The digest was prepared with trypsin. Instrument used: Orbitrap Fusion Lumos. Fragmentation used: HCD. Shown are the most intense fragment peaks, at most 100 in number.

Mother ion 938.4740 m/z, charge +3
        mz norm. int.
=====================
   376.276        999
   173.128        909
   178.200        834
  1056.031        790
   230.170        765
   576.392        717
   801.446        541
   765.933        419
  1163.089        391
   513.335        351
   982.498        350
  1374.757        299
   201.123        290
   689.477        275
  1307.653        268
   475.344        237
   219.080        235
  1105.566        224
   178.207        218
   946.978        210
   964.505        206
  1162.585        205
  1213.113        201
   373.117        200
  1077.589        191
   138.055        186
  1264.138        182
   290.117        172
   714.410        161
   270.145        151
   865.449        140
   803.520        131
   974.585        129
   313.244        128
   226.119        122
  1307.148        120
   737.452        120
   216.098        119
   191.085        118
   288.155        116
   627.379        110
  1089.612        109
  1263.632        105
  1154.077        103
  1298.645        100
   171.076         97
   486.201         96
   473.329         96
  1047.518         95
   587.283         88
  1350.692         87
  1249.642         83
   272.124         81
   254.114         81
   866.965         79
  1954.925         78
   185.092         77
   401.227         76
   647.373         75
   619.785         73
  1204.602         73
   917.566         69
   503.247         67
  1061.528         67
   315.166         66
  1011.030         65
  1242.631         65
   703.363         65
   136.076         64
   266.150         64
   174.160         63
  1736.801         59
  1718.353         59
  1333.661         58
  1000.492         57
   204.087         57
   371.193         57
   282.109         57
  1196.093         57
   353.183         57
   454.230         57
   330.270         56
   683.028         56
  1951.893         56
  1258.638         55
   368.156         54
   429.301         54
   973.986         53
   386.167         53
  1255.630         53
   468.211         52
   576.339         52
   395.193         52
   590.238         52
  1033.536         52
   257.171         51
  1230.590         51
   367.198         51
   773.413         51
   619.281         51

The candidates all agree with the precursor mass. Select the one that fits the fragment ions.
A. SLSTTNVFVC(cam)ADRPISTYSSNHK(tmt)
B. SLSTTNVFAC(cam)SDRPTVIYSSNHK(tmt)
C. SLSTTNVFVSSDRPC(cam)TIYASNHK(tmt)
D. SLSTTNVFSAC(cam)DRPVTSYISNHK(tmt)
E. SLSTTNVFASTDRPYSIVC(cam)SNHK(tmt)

Answer: B (SLSTTNVFAC(cam)SDRPTVIYSSNHK(tmt)).

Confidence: 99%
Peaks accounted for:
y1: 376.276
a2: 173.128
y16++: 1056.031
tag ion: 230.170
y5: 801.446
y11++: 765.933
y18++ 13C: 1163.089
y2: 513.335
y15++: 982.498
y10: 1374.757
b2: 201.123
y21++ 13C: 1307.653
y17++: 1105.566
y14++: 946.978
y6: 964.505
y18++: 1162.585
y19++: 1213.113
y7: 1077.589
y20++ 13C: 1264.138
y4: 714.410
b3-H2O: 270.145
y21++: 1307.148
internal TN: 216.098
b3: 288.155
y3: 627.379
y20++: 1263.632
y18-NH3++: 1154.077
y21-NH3++: 1298.645
y16-NH3++: 1047.518
y13++: 866.965
y5++: 401.227
y19-NH3++: 1204.602
internal TNV: 315.166
b7: 703.363
immonium Y: 136.076
b4-H2O: 371.193
y15-NH3++: 973.986
y2++: 257.171